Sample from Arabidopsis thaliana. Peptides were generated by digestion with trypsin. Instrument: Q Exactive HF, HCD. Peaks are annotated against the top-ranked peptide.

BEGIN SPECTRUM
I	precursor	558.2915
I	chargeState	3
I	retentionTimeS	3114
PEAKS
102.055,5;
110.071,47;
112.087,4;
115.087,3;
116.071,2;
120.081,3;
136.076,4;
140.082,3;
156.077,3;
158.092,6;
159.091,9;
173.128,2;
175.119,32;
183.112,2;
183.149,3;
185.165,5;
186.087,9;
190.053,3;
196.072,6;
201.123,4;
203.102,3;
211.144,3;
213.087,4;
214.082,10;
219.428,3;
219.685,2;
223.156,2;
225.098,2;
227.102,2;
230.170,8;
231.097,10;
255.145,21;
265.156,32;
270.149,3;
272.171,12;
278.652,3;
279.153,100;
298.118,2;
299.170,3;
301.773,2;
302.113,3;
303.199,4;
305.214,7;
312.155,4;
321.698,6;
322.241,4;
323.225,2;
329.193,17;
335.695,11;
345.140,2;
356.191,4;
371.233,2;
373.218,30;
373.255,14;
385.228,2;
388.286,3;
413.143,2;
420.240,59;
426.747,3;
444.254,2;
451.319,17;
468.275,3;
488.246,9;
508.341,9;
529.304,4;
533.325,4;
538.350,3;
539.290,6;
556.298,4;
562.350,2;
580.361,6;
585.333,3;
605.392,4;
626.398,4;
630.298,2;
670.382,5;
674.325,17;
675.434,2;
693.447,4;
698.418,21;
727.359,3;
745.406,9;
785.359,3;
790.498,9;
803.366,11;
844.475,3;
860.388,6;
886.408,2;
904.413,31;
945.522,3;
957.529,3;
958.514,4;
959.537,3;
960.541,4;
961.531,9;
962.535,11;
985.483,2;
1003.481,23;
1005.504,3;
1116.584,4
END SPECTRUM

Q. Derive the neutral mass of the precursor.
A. The value is 1671.853 Da, the product of (m/z − 1.00728) and 3.

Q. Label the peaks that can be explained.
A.
ion	m/z
y1	175.119
y2	272.171
y3	373.218
y4	488.246
y5	674.325
y6	803.366
y7	904.413
y8	1003.481
b1	420.240
b2^2	279.153
b3	670.382
b3^2	335.695
b4^2	385.228
y1-NH3	158.092
y2-NH3	255.145
y3-NH3	356.191
y6-H2O	785.359
y7-H2O	886.408
b2-H2O	539.290
b2-H2O^2	270.149
b5-H2O^2	426.747
a2	529.304
int VT-CO	173.128
int VT-H2O	183.112
int VT	201.123
int TE-CO	203.102
int TE-H2O	213.087
int TE	231.097
int WD	302.113
imm E	102.055
imm H	110.071
imm R-NH3	112.087
imm W	159.091
intact tag	305.214

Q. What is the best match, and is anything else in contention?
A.
1. [TMTpro]-N[Deamidated]HIVTEWDTPR	0.99

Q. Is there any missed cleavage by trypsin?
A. No, none.